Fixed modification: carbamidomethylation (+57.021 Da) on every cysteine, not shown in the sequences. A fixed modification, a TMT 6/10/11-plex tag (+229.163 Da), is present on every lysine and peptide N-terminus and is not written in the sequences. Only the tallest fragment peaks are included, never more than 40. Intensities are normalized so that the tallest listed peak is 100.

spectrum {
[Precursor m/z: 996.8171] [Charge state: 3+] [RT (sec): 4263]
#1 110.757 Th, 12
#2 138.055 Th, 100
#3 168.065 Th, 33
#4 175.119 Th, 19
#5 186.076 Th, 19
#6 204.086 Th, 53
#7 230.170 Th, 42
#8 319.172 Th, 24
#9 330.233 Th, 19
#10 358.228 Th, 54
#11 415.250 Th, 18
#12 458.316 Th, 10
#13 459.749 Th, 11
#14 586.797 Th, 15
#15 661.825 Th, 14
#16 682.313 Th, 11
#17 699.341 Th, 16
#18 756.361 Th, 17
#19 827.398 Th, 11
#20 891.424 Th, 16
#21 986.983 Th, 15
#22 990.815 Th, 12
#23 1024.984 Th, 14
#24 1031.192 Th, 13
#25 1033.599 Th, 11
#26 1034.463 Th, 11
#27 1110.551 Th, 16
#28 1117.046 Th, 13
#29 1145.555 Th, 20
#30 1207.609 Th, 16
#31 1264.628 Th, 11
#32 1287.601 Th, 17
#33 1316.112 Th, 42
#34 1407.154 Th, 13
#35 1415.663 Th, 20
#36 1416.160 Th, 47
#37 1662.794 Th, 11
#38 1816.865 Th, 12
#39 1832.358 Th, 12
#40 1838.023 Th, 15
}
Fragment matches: 175.119 [y1], 230.170 [intact tag], 319.172 [y3], 330.233 [a1], 358.228 [b1], 415.250 [b2], 586.797 [b10++], 682.313 [y7-NH3], 699.341 [y7], 756.361 [y8], 827.398 [y9], 891.424 [b17++], 986.983 [y21++], 990.815 [p-H2O+++], 1024.984 [b20++], 1110.551 [y12], 1117.046 [b22++], 1145.555 [b23++], 1207.609 [y13], 1264.628 [y14], 1287.601 [y28++], 1316.112 [y29++], 1662.794 [y18], 1816.865 [y20]
Proposed peptide: QGPSGSSGERGPP[+15.9949]GPMGPP[+15.9949]GLAGPPGESGR, very low / QGPSGSSGERGPPGPM[+15.9949]GPP[+15.9949]GLAGPPGESGR, very low
These differ only in where the modification sits.

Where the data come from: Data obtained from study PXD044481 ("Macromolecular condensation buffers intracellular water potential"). Organism: Mus musculus. Recorded for this sample: material: primary lung fibroblasts; tmt channels: control, hypoosmotic, hyperosmotic, low temperature, high temperature (duplicates) mixed in one run. Protein digestion was performed with trypsin. Tandem mass spectra were obtained on Q Exactive by means of HCD fragmentation.